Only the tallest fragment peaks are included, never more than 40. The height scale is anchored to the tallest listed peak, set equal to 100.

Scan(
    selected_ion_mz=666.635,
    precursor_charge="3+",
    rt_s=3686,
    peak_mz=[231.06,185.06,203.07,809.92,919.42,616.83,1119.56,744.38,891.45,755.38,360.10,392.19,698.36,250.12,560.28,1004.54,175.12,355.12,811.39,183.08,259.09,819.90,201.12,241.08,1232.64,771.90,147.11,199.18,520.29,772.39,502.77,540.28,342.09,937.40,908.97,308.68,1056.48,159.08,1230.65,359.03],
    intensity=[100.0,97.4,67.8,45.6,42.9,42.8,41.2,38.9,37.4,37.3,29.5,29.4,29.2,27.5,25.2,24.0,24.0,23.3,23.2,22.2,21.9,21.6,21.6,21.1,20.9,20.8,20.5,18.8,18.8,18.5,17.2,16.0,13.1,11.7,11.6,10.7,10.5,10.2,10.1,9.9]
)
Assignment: DDEENYLDLFSHKNMK, probability 99%
Elemental formula: C86H128N22O31S
Monoisotopic mass: 1996.8837 Da
Explained intensity: 60%
Bond coverage: 12 of 15
Protein: KH domain-containing, RNA-binding, signal transduction-associated protein 1 (Khdrbs1, Q60749)
Position in protein: 140-155
Neutral mass: 1996.883 Da
Fragment matches: 147.11 = y1; 392.19 = y3; 520.29 = y4; 744.38 = y6; 891.45 = y7; 1004.54 = y8; 502.77 = y8++; 1119.56 = y9; 560.28 = y9++; 1232.64 = y10; 616.83 = y10++; 698.36 = y11++; 755.38 = y12++; 819.90 = y13++; 231.06 = b2; 360.10 = b3; 811.39 = y13-NH3++; 342.09 = b3-H2O; 203.07 = a2; 241.08 = int(EE-H2O); 259.09 = int(EE)

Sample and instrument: Source organism: Mus musculus. Sample conditions: material: nuclear extract; extract: GFP-trap immunoprecipitate. Digestion of the proteins employed trypsin. Acquired on Q Exactive HF-X with HCD.